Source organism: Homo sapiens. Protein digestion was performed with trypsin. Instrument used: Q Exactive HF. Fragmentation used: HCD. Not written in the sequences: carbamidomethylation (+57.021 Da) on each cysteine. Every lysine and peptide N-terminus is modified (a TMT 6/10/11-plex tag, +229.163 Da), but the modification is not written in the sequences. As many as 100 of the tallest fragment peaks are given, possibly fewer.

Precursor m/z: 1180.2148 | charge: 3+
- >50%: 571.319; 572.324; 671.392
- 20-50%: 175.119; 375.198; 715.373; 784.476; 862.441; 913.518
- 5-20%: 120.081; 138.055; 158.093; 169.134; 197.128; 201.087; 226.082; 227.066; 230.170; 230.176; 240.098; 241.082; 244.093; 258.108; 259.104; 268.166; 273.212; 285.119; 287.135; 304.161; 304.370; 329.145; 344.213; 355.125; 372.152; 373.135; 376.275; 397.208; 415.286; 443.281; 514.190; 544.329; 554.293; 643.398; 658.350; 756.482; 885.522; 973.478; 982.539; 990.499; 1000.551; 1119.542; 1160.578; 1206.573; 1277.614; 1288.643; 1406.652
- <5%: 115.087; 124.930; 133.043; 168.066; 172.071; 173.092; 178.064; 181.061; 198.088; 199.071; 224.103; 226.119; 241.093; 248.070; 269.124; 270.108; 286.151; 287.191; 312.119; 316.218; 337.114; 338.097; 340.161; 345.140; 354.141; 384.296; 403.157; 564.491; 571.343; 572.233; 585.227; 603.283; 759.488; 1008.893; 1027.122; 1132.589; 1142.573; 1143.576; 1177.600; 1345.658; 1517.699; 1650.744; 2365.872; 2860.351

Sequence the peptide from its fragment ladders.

Taking the precursor at m/z 1180.2148 with its charge of 3+, we get a neutral mass of 3537.623 Da.

Starting from water plus a proton (19.018), the y series reads from the C-terminus:
y1 175.119: +156.101 = R
y2 304.161: +129.042 = E
y3 375.198: +71.037 = A
y5 571.319: +196.121 = a mass that would fit P + V
y6 658.350: +87.031 = S
y7 715.373: +57.023 = G
y8 862.441: +147.068 = F
y9 990.499: +128.058 = Q
y10 1119.542: +129.043 = E
y11 1206.573: +87.031 = S
y12 1277.614: +71.041 = A
y13 1406.652: +129.038 = E
From the final y ion to the full peptide (MH+): 2131.98 = an unresolved gap

Starting from a proton (1.007), the b series reads from the N-terminus:
b1 287.191: +286.184 = G with the terminal +229.16
b2 344.213: +57.022 = G
b3 443.281: +99.068 = V
b4 572.324: +129.043 = E
b5 671.392: +99.068 = V
b6 784.476: +113.084 = L/I
b7 913.518: +129.042 = E
b8 1000.551: +87.033 = S
b9 1160.578: +160.027 = C(+57.02)
b10 1288.643: +128.065 = Q
b11 1345.658: +57.015 = G

From b 1345.658, y 1406.652 and the neutral mass: 787.33 = an unresolved gap

Reading, N- to C-terminus: GGVEVLESCQG[787.33]EASEQFGS[196.121]AER (unresolved stretches are given as masses). I and L are not distinguished.

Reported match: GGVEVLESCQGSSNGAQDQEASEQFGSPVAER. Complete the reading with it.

787.33 Da is SSNGAQDQ, whose residues add up to 787.310.
196.121 Da is PV, whose residues add up to 196.121.
Peptide mass: 3537.612 Da (calculated).

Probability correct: 99%
Peak labels:
mz,ion
120.081,Imm-F
133.043,Imm-C(cam)
158.093,y1-NH3
169.134,int PV-CO
172.071,int NG
173.092,int EA-CO
175.119,y1
197.128,int PV
201.087,int EA
230.170,intact tag
240.098,int QE-H2O
241.093,int SNG-H2O
244.093,int QD
248.070,int SC
258.108,int QE
259.104,int SNG
268.166,int PVA
286.151,y2-H2O
287.135,y2-NH3
287.191,b1
304.161,y2
316.218,a2
329.145,int QEA
344.213,b2
345.140,int SEQ
355.125,int DQE-H2O
372.152,int QDQ
373.135,int DQE
375.198,y3
397.208,int PVAE
415.286,a3
443.281,b3
544.329,a4
554.293,y5-NH3
571.319,y5
572.324,b4
643.398,a5
658.350,y6
671.392,b5
715.373,y7
756.482,a6
784.476,b6
862.441,y8
885.522,a7
913.518,b7
973.478,y9-NH3
982.539,b8-H2O
990.499,y9
1000.551,b8
1119.542,y10
1132.589,a9
1142.573,b9-H2O
1143.576,b9-H2O iso1
1160.578,b9
1206.573,y11
1277.614,y12
1288.643,b10
1345.658,b11
1406.652,y13